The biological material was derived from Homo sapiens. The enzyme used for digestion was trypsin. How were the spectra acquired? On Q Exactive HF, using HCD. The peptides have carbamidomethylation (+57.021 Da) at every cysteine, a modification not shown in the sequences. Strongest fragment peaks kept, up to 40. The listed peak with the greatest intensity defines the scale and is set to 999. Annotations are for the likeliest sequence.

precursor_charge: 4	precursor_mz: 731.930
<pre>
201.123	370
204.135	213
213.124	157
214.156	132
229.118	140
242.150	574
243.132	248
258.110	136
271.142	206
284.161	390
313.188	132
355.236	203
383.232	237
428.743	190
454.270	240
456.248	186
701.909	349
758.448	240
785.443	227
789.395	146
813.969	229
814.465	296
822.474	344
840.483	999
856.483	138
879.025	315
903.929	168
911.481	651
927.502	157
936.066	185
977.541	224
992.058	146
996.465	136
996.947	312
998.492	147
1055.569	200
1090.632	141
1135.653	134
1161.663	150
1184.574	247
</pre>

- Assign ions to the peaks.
  840.483: y8 | 242.150: b2 | 201.123: int LS | 701.909: y13++ | 822.474: y15++ | 879.025: y16++ | 814.465: y15-NH3++ iso1 | 243.132: int IE | 758.448: y14++ | 813.969: y15-NH3++ | 785.443: b7 | 977.541: y9 | 204.135: y2 | 271.142: int AAQ | 355.236: b3 | 1055.569: b10 | 927.502: b9 | 1161.663: y11 | 1090.632: y10 | 229.118: int ID | 856.483: b8 | 214.156: a2 | 313.188: int AQL

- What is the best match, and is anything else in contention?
  * IQLSTIEAAQLLQILQALHPPLTIDGK (prob. 99%)